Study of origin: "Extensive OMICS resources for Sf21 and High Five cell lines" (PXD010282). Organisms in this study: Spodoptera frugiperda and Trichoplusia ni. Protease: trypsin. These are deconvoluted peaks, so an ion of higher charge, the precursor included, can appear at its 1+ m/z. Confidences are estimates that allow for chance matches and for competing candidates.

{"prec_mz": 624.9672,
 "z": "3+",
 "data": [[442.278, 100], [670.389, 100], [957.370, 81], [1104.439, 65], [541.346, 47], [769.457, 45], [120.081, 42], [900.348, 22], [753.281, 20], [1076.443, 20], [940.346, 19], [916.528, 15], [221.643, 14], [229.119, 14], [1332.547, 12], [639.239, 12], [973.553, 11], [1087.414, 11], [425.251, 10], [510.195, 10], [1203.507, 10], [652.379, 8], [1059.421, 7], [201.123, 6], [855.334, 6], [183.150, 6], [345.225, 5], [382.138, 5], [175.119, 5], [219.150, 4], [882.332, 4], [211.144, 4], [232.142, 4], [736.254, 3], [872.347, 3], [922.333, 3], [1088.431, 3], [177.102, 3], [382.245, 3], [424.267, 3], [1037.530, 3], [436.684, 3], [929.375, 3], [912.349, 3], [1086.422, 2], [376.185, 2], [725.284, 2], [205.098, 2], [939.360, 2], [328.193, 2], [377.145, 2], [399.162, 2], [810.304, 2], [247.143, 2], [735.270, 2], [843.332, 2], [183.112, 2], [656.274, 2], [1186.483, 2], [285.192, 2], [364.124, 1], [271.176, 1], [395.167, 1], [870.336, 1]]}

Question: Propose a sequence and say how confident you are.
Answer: DEHQENFGFVEVPIGR (confidence 99%)

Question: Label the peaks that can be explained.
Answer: y4 (442.278); y6 (670.389); b8 (957.370); b9 (1104.439); y5 (541.346); y7 (769.457); Imm-F (120.081); b7 (900.348); b6 (753.281); a9 (1076.443); b8-NH3 (940.346); y8 (916.528); y4(2+) (221.643); VE internal (229.119); b11 (1332.547); b5 (639.239); y9 (973.553); b9-NH3 (1087.414); y4-NH3 (425.251); b4 (510.195); b10 (1203.507); y6-H2O (652.379); VE-CO internal (201.123); PI-CO internal (183.150); y3 (345.225); b3 (382.138); y1 (175.119); FV-CO internal (219.150); b7-H2O (882.332); PI internal (211.144); y2 (232.142); b6-NH3 (736.254); FG-CO internal (177.102); y4-H2O (424.267); a8 (929.375); b9-H2O (1086.422); FVE internal (376.185); a6 (725.284); FG internal (205.098); b8-H2O (939.360); b6(2+) (377.145); FV internal (247.143); b6-H2O (735.270); b10-NH3 (1186.483); b3-H2O (364.124); y5(2+) (271.176); EHQ internal (395.167)

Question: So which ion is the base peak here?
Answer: The peak at m/z 442.278 comes from y4, that is, the last 4 residues (PIGR), charge 1+.

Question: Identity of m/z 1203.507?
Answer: The identity of the m/z 1203.507 peak is b10: the first 10 residues (DEHQENFGFV), charge 1+.